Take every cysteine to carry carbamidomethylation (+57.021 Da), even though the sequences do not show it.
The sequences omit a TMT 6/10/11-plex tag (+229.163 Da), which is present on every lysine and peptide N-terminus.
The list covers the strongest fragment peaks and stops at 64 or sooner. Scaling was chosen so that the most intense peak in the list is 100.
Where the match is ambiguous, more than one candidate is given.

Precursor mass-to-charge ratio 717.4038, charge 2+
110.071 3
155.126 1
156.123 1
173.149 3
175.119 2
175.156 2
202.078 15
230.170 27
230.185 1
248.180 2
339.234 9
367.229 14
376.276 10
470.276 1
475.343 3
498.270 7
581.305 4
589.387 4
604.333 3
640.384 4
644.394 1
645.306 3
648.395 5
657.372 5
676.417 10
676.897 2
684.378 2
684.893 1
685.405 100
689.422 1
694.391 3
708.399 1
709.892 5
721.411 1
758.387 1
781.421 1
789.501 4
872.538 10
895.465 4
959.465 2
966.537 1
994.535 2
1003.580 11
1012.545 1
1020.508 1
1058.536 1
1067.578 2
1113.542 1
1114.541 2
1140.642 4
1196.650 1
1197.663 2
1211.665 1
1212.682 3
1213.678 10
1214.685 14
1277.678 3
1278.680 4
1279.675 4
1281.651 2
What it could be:
- HMM[Oxidation]ISNVK | 0.98
Theoretical neutral mass: 1432.7936 Da
Precursor error: -0.4 ppm
Cleavages seen: 7 of 7
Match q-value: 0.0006
Precursor neutral mass: 1432.793 Da
Residues the ladder does not order: none
Interpreted peaks:
110.071 3 imm H
155.126 1 ?
156.123 1 ?
173.149 3 ?
175.119 2 ?
175.156 2 ?
202.078 15 ?
230.170 27 whole tag
230.185 1 ?
248.180 2 ?
339.234 9 a1
367.229 14 b1
376.276 10 y1
470.276 1 a2
475.343 3 y2
498.270 7 b2
581.305 4 b3-CH4SO
589.387 4 y3
604.333 3 ?
640.384 4 ?
644.394 1 ?
645.306 3 b3
648.395 5 ?
657.372 5 ?
676.417 10 y4
676.897 2 ?
684.378 2 ?
684.893 1 ?
685.405 100 prec-CH4SO^2
689.422 1 ?
694.391 3 b4-CH4SO
708.399 1 prec-H2O^2
709.892 5 ?
721.411 1 ?
758.387 1 b4
781.421 1 b5-CH4SO
789.501 4 y5
872.538 10 y6-CH4SO
895.465 4 b6-CH4SO
959.465 2 b6
966.537 1 ?
994.535 2 b7-CH4SO
1003.580 11 y7-CH4SO
1012.545 1 ?
1020.508 1 ?
1058.536 1 b7
1067.578 2 y7
1113.542 1 ?
1114.541 2 ?
1140.642 4 ?
1196.650 1 ?
1197.663 2 ?
1211.665 1 ?
1212.682 3 ?
1213.678 10 ?
1214.685 14 ?
1277.678 3 ?
1278.680 4 ?
1279.675 4 ?
1281.651 2 ?

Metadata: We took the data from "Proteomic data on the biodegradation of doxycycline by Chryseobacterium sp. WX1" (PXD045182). The analysed material came from Chryseobacterium sp. P567. Experimental condition: strain: WX1; material: cells; time: 24 h; medium: doxycycline degradation medium. Digestion: trypsin. Spectra from Orbitrap Exploris 480, fragmentation method HCD.